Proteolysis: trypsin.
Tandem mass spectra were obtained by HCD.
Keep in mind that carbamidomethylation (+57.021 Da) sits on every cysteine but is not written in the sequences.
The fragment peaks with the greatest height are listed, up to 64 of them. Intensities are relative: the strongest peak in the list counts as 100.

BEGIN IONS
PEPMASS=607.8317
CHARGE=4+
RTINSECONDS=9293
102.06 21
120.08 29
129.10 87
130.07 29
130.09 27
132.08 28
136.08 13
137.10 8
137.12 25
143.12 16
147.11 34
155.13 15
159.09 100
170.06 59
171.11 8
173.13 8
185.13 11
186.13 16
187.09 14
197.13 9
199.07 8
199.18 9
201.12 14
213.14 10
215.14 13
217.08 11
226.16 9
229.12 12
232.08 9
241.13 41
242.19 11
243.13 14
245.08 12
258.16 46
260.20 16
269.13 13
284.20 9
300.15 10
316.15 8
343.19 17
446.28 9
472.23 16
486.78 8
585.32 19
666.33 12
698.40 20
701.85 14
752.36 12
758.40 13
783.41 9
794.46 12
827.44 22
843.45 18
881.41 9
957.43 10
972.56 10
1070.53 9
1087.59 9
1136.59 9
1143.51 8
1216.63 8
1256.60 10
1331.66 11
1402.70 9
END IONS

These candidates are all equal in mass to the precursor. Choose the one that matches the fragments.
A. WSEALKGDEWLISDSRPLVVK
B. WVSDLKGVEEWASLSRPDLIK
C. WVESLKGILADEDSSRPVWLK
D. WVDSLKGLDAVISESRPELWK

Candidate C: WVESLKGILADEDSSRPVWLK. Looking at matched b and y ions, we get 2 for A, 2 for B, 13 for C and 2 for D.

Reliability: 0.99
Peak labels:
- 102.06: Imm-E
- 129.10: y1-H2O
- 130.09: y1-NH3
- 147.11: y1
- 159.09: Imm-W
- 242.19: y2-H2O
- 258.16: a2
- 260.20: y2
- 284.20: internal GIL
- 300.15: internal LAD
- 316.15: internal VES
- 446.28: y3
- 486.78: y8 2+
- 666.33: y11 2+
- 701.85: y12 2+
- 758.40: y13 2+
- 783.41: b7-NH3
- 843.45: y15 2+
- 972.56: y8
- 1087.59: y9
- 1216.63: y10
- 1331.66: y11
- 1402.70: y12